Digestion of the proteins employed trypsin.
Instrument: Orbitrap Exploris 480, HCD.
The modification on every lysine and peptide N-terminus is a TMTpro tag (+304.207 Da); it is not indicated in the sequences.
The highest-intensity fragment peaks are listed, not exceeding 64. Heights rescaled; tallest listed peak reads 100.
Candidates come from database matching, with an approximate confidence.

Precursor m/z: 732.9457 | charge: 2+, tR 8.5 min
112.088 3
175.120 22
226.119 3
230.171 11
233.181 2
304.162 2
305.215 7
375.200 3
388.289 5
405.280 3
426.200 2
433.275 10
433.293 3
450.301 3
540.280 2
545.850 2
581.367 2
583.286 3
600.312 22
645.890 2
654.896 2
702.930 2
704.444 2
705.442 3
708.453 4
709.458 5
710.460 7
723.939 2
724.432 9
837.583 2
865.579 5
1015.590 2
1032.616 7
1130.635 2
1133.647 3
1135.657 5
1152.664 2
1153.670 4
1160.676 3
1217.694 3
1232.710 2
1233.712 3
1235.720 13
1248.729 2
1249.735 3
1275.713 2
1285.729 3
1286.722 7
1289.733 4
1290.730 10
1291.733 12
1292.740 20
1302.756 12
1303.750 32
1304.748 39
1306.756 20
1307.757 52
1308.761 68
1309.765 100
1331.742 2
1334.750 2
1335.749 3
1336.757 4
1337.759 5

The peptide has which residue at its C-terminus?
R, that is, arginine.

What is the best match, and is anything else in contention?
QKPQAER (98%)

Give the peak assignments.
y(1) 175.120, y(2) 304.162, y(3) 375.200, y(5) 600.312, y(6) 1032.616, b(1) 433.275, b(2) 865.579, b(4)²⁺ 545.850, b(5)²⁺ 581.367, b(6)²⁺ 645.890, y(5)-NH3 583.286, y(6)-NH3 1015.590, a(1) 405.280, a(2) 837.583, precursor-H2O²⁺ 723.939, precursor-NH3²⁺ 724.432, imm(R-NH3) 112.088, intact tag 305.215

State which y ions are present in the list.
y1, y2, y3, y5 and y6.

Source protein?
Elongation factor 1-gamma (Eef1g, Q9D8N0), residues 242 to 248.

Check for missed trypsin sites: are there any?
There are none.